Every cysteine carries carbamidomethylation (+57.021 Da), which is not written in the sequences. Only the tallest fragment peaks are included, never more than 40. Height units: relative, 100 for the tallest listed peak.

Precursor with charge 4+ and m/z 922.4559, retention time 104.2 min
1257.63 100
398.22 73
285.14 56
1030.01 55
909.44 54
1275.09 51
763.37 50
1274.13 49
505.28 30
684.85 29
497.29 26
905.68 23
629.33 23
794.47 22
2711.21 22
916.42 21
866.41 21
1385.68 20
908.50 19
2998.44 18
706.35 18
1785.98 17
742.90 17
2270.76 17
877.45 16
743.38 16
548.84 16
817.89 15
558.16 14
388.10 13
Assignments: 285.14: b2+ | 398.22: b3+ | 497.29: b4+ | 505.28: b9++ | 629.33: y11++ | 684.85: y12-NH3++ | 706.35: y6+ | 742.90: y13++ | 763.37: y7+ | 794.47: b7+ | 877.45: y15-CH4SO++ | 908.50: b8+ | 909.44: y15++ | 1030.01: y17++ | 1257.63: y11+ | 1274.13: y22++ | 1385.68: y12+
Proposed peptide: FHLVPSINTMSGSQELQWM(+15.99)VQPHFLGPSSYPR
Estimated confidence: fairly high
Chemical formula: C167H248N44O47S2
Theoretical neutral mass: 3685.7810 Da
Error: +3.7 ppm
Matched intensity: 71%

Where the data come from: Sample source (organism): Homo sapiens. Cleavage enzyme: trypsin. Fragmentation technique: HCD.